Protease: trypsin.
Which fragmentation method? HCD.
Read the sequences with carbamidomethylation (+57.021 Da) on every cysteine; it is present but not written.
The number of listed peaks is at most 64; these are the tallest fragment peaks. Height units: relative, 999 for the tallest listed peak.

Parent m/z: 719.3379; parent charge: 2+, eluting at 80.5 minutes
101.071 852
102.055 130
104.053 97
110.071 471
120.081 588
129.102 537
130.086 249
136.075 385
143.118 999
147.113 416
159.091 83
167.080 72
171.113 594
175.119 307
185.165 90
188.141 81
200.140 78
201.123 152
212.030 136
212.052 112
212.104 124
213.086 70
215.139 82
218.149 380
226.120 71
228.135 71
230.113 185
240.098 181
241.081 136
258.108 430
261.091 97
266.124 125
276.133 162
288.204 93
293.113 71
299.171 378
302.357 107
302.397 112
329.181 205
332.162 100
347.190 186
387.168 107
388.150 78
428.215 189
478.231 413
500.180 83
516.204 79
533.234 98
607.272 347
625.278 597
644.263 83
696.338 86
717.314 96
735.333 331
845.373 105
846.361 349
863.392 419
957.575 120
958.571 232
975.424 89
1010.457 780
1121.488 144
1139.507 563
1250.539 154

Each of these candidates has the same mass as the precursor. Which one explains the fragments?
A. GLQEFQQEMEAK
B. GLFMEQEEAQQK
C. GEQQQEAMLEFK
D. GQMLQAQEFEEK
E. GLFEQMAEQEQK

Answer: A
Match counts for b and y ions: 12 for A, 2 for B, 1 for C, 1 for D and 3 for E.

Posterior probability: 99%
Ions assigned:
  147.11 y1
  218.15 y2
  347.19 y3
  478.23 y4
  607.27 y5
  735.33 y6
  863.39 y7
  1010.46 y8
  1139.51 y9
  171.11 b2
  299.17 b3
  428.22 b4
  129.10 y1-18
  130.09 y1-17
  200.14 y2-18
  201.12 y2-17
  329.18 y3-18
  845.37 y7-18
  846.36 y7-17
  1121.49 y9-18
  1250.54 y10-17
  625.28 y10-18^2+
  143.12 a2
  230.11 internal QE-28
  240.10 internal QE-18
  258.11 internal QE
  261.09 internal EM
  276.13 internal FQ
  533.23 internal QEFQ
  101.07 immonium Q
  102.06 immonium E
  104.05 immonium M
  120.08 immonium F